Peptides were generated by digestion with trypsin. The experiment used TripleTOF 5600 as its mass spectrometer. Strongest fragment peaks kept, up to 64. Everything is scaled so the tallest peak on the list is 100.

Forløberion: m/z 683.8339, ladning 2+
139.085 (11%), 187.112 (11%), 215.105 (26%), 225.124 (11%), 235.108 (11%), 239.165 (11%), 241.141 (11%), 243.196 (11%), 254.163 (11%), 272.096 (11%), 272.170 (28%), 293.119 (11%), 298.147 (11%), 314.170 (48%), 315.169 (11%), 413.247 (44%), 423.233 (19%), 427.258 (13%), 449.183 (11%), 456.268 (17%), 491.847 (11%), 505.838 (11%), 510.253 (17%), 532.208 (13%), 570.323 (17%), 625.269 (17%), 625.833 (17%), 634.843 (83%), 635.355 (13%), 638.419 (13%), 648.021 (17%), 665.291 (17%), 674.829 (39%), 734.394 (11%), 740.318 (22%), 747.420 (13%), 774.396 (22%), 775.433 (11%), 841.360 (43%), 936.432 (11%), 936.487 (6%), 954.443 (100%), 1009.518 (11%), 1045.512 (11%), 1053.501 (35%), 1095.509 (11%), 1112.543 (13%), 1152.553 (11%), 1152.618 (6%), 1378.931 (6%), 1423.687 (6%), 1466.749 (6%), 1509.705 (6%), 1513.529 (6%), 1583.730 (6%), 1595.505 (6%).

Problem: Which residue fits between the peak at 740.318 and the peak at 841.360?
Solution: Subtraction gives 101.042, which matches the residue mass of threonine (T) (101.048).

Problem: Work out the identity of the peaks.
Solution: 215.11: b2+, 314.17: b3+, 413.25: b4+, 510.25: y4+, 674.83: precursor-H2O++, 740.32: y6+, 841.36: y7+, 936.43: y8-H2O+, 954.44: y8+, 1053.50: y9+

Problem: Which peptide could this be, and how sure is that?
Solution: DVVVLTDDSFEK 90%

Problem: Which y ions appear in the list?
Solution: y4, y6, y7, y8 and y9.

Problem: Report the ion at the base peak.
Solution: For m/z 954.443, the assignment is y8+: the last 8 residues (LTDDSFEK), charge 1+.

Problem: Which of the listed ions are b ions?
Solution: b2, b3 and b4.